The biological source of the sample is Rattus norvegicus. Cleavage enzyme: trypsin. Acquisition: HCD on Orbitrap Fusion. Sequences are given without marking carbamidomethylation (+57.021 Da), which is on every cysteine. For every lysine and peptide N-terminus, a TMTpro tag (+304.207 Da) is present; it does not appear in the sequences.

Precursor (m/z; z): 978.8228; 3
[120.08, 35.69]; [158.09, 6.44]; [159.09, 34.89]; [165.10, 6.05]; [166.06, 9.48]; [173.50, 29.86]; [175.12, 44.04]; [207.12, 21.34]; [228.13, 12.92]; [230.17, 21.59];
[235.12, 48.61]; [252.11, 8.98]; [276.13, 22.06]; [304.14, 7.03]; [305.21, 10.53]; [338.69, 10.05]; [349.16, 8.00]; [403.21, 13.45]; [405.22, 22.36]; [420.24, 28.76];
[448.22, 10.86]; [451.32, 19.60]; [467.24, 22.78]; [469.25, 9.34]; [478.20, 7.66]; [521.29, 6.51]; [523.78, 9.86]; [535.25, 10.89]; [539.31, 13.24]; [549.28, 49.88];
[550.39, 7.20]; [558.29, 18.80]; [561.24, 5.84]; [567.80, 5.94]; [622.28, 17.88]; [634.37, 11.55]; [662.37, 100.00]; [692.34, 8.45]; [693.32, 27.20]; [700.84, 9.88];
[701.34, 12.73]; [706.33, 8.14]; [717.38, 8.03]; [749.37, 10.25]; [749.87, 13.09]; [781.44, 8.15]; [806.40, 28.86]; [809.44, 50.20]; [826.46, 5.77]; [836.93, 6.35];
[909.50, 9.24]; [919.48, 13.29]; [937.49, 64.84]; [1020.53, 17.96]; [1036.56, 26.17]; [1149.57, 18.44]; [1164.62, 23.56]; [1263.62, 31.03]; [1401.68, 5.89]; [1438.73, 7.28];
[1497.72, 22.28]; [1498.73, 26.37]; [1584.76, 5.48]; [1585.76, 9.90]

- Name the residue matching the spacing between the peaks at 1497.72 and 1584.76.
  The gap amounts to 87.04; the matching residue is serine (S) at residue mass 87.03.

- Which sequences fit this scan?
  - DEIFQVQWSPHNETILASSGTDR (99%)

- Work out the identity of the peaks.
  y1 (175.12); y4 (448.22); y5 (535.25); y6 (622.28); y7 (693.32); y8 (806.40); y9 (919.48); y10 (1020.53); y11 (1149.57); y12 (1263.62); y13²⁺ (700.84); y14 (1497.72); y14²⁺ (749.37); y15 (1584.76); b1 (420.24); b2 (549.28); b3 (662.37); b4 (809.44); b5 (937.49); b6 (1036.56); b7 (1164.62); y1-NH3 (158.09); a2 (521.29); a3 (634.37); a4 (781.44); a5 (909.50); PH-CO internal (207.12); QV internal (228.13); PH internal (235.12); HN internal (252.11); FQ internal (276.13); PHN internal (349.16); PHNE internal (478.20); PHNETI internal (692.34); immonium F (120.08); immonium W (159.09); intact tag (305.21); y13²⁺+i (701.34); y14²⁺+i (749.87); y14+i (1498.73); y15+i (1585.76)

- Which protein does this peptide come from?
  RCG64324 (Rbbp4, A6J5N5), residues 329 to 351 (not unique: other genes encoding it, 1).

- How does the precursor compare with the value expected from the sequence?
  The error is -0.5 ppm, given a calculated m/z of 978.8233.

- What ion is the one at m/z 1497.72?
  mz=1497.72; ion=y14; description=the last 14 residues (PHNETILASSGTDR), charge 1+

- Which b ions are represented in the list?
  b1, b2, b3, b4, b5, b6 and b7.